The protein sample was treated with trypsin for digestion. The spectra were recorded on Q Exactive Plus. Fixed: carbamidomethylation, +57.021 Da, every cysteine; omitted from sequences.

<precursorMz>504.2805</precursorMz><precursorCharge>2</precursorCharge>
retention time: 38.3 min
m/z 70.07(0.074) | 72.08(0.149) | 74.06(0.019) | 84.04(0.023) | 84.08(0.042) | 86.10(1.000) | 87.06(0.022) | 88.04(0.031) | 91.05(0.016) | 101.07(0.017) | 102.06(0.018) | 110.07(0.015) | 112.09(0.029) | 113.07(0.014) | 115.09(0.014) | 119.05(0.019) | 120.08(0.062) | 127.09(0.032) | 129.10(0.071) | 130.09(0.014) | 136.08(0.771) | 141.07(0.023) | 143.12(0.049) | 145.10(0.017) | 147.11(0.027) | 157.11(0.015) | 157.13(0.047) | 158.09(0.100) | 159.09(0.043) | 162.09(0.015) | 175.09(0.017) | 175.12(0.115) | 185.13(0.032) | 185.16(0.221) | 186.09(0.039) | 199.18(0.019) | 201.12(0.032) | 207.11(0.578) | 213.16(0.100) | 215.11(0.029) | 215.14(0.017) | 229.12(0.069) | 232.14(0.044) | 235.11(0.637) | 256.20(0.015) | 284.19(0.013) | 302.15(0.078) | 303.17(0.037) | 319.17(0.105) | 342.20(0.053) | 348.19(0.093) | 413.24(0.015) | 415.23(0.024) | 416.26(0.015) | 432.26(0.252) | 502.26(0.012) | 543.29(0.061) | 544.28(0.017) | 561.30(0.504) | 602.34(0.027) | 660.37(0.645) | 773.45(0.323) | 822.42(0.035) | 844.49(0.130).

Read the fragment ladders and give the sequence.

Taking the precursor at m/z 504.2805 with its charge of 2+, we get a neutral mass of 1006.546 Da.

The y series is read from the C-terminus and starts from water plus a proton (19.018):
y1 175.12: +156.10 = R
y2 232.14: +57.02 = G
y3 319.17: +87.03 = S
y4 432.26: +113.09 = L/I
y5 561.30: +129.04 = E
y6 660.37: +99.07 = V
y7 773.45: +113.08 = L/I
y8 844.49: +71.04 = A
Step from the last y ion to MH+: 163.06 = Y

With a proton (1.007) as the starting point, the b ladder from the N-terminus reads:
b2 235.11: +234.10 = a mass that would fit A + Y, or F + S, or H + P
b3 348.19: +113.08 = L/I

The match is YAIVEISGR (calculated mass 1006.545 Da). The mass differences alone cannot distinguish L from I.

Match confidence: near certain, 99%
Fragment assignments: imm V = 72.08, imm E-18 = 84.04, imm L/I = 86.10, imm E = 102.06, imm R-17 = 112.09, imm Y = 136.08, y1-18 = 157.11, int. AI-28 = 157.13, y1-17 = 158.09, y1 = 175.12, int. AI = 185.13, int. IV-28 = 185.16, int. IS = 201.12, a2 = 207.11, int. IV = 213.16, y2-17 = 215.11, int. VE = 229.12, y2 = 232.14, b2 = 235.11, int. AIV = 284.19, y3-17 = 302.15, y3 = 319.17, int. IVE = 342.20, b3 = 348.19, int. AIVE = 413.24, y4-17 = 415.23, y4 = 432.26, y5-18 = 543.29, y5 = 561.30, y6 = 660.37, y7 = 773.45, y8 = 844.49